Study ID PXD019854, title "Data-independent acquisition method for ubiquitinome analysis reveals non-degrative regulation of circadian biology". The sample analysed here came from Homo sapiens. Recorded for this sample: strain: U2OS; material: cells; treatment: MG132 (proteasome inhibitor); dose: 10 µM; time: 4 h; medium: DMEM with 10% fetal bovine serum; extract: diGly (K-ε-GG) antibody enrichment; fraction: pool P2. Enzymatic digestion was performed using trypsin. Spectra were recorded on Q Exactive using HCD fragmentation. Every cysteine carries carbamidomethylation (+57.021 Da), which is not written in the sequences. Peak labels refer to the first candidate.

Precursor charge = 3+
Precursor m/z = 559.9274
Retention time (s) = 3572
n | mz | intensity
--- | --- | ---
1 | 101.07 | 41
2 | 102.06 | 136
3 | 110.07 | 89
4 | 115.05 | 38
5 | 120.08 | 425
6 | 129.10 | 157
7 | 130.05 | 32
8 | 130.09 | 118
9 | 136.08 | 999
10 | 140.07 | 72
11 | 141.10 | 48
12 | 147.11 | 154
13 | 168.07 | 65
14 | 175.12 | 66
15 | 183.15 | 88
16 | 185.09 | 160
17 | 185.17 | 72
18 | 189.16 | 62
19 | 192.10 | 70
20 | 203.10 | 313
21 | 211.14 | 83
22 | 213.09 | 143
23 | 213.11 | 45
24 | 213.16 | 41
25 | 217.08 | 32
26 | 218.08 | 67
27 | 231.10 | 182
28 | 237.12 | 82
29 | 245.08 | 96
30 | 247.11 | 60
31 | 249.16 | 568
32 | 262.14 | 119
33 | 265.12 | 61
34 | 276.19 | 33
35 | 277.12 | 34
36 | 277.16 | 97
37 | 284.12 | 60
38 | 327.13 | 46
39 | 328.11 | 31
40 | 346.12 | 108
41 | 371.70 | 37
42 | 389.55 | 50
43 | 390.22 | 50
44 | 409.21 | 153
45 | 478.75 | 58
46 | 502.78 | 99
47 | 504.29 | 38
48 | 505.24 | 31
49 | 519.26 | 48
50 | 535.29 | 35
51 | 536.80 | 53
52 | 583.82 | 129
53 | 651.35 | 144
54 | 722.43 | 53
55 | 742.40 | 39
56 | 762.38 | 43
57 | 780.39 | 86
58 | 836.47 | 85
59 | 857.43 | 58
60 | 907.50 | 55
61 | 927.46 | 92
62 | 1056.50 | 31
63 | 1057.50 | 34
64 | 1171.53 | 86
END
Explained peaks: 147.11 y1 +K; 262.14 y2 +D; 409.21 y3 +F; 651.35 y4 +K[GG]; 780.39 y5 +E; 927.46 y6 +F; 1056.50 y7 +E; 1171.53 y8 +D; 277.16 b2 +LY; 129.10 y1-H2O; 130.09 y1-NH3; 762.38 y5-H2O; 249.16 a2; 203.10 int TE-CO; 213.09 int TE-H2O; 217.08 int ED-CO; 231.10 int TE; 237.12 int YT-CO; 245.08 int ED; 247.11 int YT-H2O; 265.12 int YT; 277.12 int EF; 328.11 int TED-H2O; 346.12 int TED; 390.22 int K[GG]F; 505.24 int K[GG]FD; 519.26 int FEK[GG]; 102.06 imm(E); 120.08 imm(F); 136.08 imm(Y); 1057.50 y7 isotope
Top candidate: LYTEDEFEK[GG]FDK
Match confidence: 99%
Modified residues: a diglycine remnant of ubiquitin on K9
Matched intensity: 70%
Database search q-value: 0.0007
Source protein: ATP-dependent RNA helicase DHX33 (DHX33, Q9H6R0)
Organism: Homo sapiens
Observed mass: 1676.760 Da
Residues the ladder does not order: L1-Y2, T3-E4